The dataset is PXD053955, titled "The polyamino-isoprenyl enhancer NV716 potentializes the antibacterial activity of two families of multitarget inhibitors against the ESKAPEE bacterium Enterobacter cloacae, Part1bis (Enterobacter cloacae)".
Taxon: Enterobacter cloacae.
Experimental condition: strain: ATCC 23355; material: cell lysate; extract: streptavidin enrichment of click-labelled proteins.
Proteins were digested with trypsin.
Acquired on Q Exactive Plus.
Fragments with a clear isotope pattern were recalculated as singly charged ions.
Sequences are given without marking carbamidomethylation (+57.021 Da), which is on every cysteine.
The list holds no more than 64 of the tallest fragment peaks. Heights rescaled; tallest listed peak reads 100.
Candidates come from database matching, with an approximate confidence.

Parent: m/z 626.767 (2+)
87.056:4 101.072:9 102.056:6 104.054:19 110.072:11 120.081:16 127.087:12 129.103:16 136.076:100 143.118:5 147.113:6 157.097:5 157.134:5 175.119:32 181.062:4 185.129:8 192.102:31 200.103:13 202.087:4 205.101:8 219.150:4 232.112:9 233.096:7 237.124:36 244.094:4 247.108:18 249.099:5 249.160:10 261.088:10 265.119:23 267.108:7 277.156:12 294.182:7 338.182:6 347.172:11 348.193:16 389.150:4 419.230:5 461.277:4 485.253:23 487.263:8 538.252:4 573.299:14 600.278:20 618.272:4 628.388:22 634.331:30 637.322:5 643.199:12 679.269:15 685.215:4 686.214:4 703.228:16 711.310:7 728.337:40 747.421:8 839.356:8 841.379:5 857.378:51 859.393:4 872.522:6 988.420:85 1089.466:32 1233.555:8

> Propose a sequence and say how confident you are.
YTMEQDFYR [99%]

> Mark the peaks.
136.08: imm(Y) | 988.42: y7 | 857.38: y6 | 728.34: y5 | 237.12: a2 | 175.12: y1 | 1089.47: y8 | 265.12: b2 | 485.25: y3 | 600.28: y4 | 104.05: imm(M) | 247.11: b2-H2O | 120.08: imm(F) | 101.07: imm(Q) | 205.10: internal TM-CO | 233.10: internal TM | 711.31: y5-NH3 | 102.06: imm(E) | 338.18: y2 | 244.09: internal QD | 389.15: internal MEQ

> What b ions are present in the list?
b2.

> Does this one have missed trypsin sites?
Count: 0.

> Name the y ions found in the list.
y1, y2, y3, y4, y5, y6, y7 and y8.

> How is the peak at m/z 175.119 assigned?
m/z 175.119, ion y1, the last residue (R), charge 1+.